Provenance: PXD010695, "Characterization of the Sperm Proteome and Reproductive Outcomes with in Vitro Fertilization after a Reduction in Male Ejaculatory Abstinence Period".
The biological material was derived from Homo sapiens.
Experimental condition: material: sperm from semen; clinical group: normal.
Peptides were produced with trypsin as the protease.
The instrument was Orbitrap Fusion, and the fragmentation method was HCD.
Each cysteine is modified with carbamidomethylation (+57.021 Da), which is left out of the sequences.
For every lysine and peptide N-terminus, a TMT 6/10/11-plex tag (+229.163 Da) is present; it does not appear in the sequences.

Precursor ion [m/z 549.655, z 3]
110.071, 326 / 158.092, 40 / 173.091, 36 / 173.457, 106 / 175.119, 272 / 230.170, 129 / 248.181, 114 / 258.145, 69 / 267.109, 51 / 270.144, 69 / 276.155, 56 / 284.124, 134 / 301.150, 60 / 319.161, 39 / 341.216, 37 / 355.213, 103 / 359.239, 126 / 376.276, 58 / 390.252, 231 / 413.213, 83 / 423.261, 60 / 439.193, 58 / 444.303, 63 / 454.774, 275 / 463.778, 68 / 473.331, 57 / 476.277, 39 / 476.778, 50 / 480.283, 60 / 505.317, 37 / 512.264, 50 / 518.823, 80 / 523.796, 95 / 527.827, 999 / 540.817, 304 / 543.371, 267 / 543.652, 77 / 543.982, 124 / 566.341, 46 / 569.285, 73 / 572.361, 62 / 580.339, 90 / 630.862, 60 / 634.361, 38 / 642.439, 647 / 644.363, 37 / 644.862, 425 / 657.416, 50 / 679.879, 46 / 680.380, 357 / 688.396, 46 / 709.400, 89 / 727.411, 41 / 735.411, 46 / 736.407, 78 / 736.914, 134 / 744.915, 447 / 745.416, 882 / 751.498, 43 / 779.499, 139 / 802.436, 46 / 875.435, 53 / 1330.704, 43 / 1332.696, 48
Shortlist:
* EKENSLEAIR, 0.98
Modified residues: only the fixed ones
Elemental formula: C65[13C]8H125N17[15N]2O23
Cleavages seen: 7 of 9
Protein: CAP-Gly domain-containing linker protein 1 (CLIP1, P30622)
Location: 705-714
Stretches of unproven order: E1-E3
Fragment annotation: 158.092 = y1-NH3, 175.119 = y1, 230.170 = tag ion, 359.239 = y3, 423.261 = b3^2+, 480.283 = b4^2+, 523.796 = b5^2+, 543.652 = prec-H2O^3+, 543.982 = prec-NH3^3+, 580.339 = b6^2+, 644.862 = b7^2+, 680.380 = b8^2+, 688.396 = y6, 736.914 = b9^2+, 802.436 = y7